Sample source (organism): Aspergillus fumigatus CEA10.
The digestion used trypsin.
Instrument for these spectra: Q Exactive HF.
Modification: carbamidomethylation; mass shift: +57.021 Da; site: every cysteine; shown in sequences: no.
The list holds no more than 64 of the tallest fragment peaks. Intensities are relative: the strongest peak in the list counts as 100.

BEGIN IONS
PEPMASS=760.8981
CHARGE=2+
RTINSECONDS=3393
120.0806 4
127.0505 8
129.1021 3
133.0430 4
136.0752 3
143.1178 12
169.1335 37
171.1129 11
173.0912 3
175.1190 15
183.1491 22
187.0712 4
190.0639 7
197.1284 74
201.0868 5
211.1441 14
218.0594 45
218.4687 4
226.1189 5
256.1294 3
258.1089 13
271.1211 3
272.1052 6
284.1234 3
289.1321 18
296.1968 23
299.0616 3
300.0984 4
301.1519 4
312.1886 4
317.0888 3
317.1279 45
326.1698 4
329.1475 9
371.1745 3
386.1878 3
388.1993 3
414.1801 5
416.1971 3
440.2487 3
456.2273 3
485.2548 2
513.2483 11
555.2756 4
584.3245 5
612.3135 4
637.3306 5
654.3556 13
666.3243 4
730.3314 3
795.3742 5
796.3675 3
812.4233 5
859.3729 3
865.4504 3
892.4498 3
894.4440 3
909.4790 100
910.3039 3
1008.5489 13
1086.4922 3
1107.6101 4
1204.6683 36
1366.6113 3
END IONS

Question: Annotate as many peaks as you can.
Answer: {"175.1190": "y1 +R", "654.3556": "y6", "812.4233": "y8 +GT", "909.4790": "y9 +P", "1008.5489": "y10 +V", "1107.6101": "y11 +V", "1204.6683": "y12 +P", "218.0594": "b2 +CG", "317.1279": "b3 +V", "414.1801": "b4 +P", "513.2483": "b5 +V", "612.3135": "b6 +V", "637.3306": "y6-17", "892.4498": "y9-17", "133.0430": "a1", "190.0639": "a2", "289.1321": "a3", "386.1878": "a4", "485.2548": "a5", "584.3245": "a6", "169.1335": "int(VP-28)", "197.1284": "int(VP)", "256.1294": "int(PGT)", "296.1968": "int(VPV)", "326.1698": "int(PVE)"}

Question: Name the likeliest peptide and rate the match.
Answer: CGVPVVPGTPGPVER
Confidence: confident

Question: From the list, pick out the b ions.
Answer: b2, b3, b4, b5 and b6.